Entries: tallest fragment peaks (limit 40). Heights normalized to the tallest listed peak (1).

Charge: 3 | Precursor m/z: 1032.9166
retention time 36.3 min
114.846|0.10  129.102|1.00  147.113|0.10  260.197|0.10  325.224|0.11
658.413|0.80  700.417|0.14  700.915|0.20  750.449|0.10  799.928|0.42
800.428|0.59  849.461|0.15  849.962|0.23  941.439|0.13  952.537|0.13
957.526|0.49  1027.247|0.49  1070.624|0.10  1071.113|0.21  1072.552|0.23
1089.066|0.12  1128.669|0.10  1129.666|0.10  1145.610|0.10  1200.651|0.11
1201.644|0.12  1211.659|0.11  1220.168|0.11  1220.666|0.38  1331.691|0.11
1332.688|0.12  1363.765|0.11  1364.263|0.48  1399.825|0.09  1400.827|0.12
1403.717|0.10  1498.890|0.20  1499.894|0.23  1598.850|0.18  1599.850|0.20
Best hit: ELKPVKLIYISDVPGIMKDPSDPSTLIK [90%]
PTMs: none; Theoretical neutral mass: 3095.7192 Da; Precursor mass error: +2.8 ppm; Share of listed intensity explained: 76%; Cleavages seen: 11 of 27; Taxon: Akkermansia muciniphila; Measured neutral mass: 3095.728 Da; Order not shown by the fragments: E1-K3, P4-K6, L7-D12, P14-I16, P20-D22, P23-L26
Fragment assignments: 129.10 y1-H2O, 658.41 y6, 800.43 y15++ 13C, 1027.25 p-NH3+++, 957.53 y9, 799.93 y15++, 849.96 y16++ 13C, 1499.89 b13 13C, 1072.55 y10, 700.92 b12++ 13C, 1599.85 y15 13C, 1498.89 b13, 1598.85 y15, 849.46 y16++, 700.42 b12++, 1201.64 y22++, 1332.69 y12 13C, 1400.83 b12 13C, 325.22 int(KPV), 1200.65 y11, 1363.77 y25++, 1211.66 b22-NH3++, 1220.17 b22++, 1331.69 y12, 147.11 y1, 260.20 y2, 1399.83 b12

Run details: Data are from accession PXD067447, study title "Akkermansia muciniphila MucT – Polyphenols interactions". The material is from Akkermansia muciniphila ATCC BAA-835. Protease: trypsin. Spectra were recorded on Orbitrap Exploris 480 using HCD fragmentation.